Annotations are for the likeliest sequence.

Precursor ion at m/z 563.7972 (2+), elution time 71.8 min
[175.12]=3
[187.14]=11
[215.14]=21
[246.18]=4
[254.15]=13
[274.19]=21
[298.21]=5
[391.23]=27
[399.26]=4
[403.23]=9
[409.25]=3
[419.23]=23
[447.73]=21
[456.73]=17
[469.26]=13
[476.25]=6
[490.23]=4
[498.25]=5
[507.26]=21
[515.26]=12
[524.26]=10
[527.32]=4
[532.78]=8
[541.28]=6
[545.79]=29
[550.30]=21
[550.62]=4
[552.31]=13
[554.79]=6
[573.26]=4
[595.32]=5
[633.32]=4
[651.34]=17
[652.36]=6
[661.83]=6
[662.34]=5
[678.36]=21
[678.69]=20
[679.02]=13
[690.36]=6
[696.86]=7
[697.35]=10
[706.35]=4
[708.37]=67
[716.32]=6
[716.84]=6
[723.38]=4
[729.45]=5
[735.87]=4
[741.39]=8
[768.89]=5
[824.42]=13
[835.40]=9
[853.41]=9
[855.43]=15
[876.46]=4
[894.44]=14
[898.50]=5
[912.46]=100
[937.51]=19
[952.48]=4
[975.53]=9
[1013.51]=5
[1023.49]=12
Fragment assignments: 175.12 y1, 187.14 a2, 215.14 b2, 254.15 b3-H2O, 274.19 y2, 391.23 a4, 403.23 y3, 419.23 b4, 447.73 y8-H2O(2+), 456.73 y8(2+), 476.25 b5, 498.25 y9-H2O(2+), 507.26 y9(2+), 550.30 y4, 554.79 parent-H2O(2+), 651.34 y5, 690.36 y6-H2O, 706.35 b7-H2O, 708.37 y6, 835.40 b8-H2O, 853.41 b8, 855.43 y7, 894.44 y8-H2O, 912.46 y8, 952.48 b9, 1013.51 y9
Possible sequences:
#1 LTGFGTFEVR | 99%
Mods: none | Chemical formula: C52H79N13O15 | Calculated monoisotopic mass: 1125.5819 Da | Share of listed intensity explained: 60% | Bonds covered: 9 of 9 | Residues the ladder does not order: none

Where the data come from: Proteins were subjected to digestion with trypsin. The mass spectrometer used was LTQ Orbitrap Velos, with CID as the fragmentation method.